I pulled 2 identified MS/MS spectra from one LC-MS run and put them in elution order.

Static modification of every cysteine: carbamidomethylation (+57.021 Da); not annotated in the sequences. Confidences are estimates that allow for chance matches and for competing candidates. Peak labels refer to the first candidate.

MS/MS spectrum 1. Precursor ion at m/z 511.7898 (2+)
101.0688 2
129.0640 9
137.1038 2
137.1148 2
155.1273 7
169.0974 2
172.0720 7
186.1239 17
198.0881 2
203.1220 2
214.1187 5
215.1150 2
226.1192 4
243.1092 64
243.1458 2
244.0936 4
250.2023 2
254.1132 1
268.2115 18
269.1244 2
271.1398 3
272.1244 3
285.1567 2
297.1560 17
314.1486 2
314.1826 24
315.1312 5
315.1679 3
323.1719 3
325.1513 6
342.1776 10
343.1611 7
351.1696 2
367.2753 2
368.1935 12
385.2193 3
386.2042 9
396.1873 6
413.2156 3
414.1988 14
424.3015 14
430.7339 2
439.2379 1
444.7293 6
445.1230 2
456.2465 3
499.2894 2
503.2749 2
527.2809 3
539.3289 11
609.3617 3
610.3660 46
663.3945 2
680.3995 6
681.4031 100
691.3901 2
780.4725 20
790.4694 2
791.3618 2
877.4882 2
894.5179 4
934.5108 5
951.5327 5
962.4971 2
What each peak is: {"y1 +K[Label:13C(6)15N(2)]": 155.13, "y2 +I": 268.21, "y4 +GV": 424.30, "y5 +D": 539.33, "y6 +A": 610.37, "y7 +A": 681.40, "y8 +V": 780.47, "y9 +N": 894.52, "y10 +G": 951.53, "b2 +AG": 129.06, "b3 +N": 243.11, "b4 +V": 342.18, "b5 +A": 413.22, "y1-H2O": 137.11, "y2-H2O": 250.20, "y7-H2O": 663.39, "y9-NH3": 877.49, "y10-NH3": 934.51, "b4-NH3": 325.15, "b5-NH3": 396.19, "a3": 215.12, "a4": 314.18, "a5": 385.22, "prec-NH3^2+": 503.27, "internal GN": 172.07, "internal NV-CO": 186.12, "internal NV": 214.12, "internal ADG": 244.09, "internal GNV": 271.14, "internal DGV": 272.12, "internal NVA": 285.16, "internal AADG": 315.13, "internal ADGV": 343.16}
Hits:
  AGNVAADGVIK[Label:13C(6)15N(2)] - 0.99
Mass error: +0.3 ppm | Intensity explained: 78% | Taxon: Escherichia coli

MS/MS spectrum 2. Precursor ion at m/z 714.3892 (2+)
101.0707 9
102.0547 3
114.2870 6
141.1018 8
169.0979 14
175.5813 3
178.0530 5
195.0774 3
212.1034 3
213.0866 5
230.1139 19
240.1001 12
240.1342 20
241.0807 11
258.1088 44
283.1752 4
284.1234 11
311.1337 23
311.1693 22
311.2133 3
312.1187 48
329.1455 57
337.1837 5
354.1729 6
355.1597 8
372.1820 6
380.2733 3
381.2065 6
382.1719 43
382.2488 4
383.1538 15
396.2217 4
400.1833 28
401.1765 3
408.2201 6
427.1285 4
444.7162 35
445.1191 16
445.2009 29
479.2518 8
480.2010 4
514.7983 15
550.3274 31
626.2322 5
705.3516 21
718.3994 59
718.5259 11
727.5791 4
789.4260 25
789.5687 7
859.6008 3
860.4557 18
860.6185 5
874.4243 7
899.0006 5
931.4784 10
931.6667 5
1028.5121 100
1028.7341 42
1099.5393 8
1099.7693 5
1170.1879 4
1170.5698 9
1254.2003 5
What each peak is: {"y3 +GVK[Label:13C(6)15N(2)]": 311.21, "y4 +A": 382.25, "y6 +PA": 550.33, "y8 +PA": 718.40, "y12^2+": 514.80, "b2 +QE": 258.11, "b3 +A": 329.15, "b4 +A": 400.18, "b2-H2O": 240.10, "b2-NH3": 241.08, "b3-H2O": 311.13, "b3-NH3": 312.12, "b4-H2O": 382.17, "b4-NH3": 383.15, "b5-NH3": 480.20, "b10-H2O": 860.46, "b12-H2O": 1028.51, "b13-H2O": 1099.54, "a1": 101.07, "a2": 230.11, "a4": 372.18, "prec-H2O^2+": 705.35, "internal AP-CO": 141.10, "internal AP": 169.10, "internal AAP": 240.13, "internal AAPA": 311.17, "internal APAP": 337.18, "internal PAAGV": 396.22, "internal PAAAP": 408.22, "internal PAAAPA": 479.25, "imm. E": 102.05}
Hits:
  QEAAPAAAPAPAAGVK[Label:13C(6)15N(2)] - 0.85
  something else - 0.15
Mass error: -1.5 ppm | Intensity explained: 69% | Taxon: Escherichia coli

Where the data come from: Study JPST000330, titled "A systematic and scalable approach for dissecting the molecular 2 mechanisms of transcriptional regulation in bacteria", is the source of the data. Organism(s): Escherichia coli. The study combines massively parallel reporter assays, DNA affinity chromatography with SILAC mass spectrometry, and information-theoretic modelling to dissect bacterial promoters in Escherichia coli. Promoter DNA regions, such as those of dgoR and purT, are used as baits to identify the transcription factors that bind them, with scrambled DNA as a control. The enzyme used for digestion was trypsin. The mass spectrometer used was LTQ Orbitrap Elite, with HCD as the fragmentation method.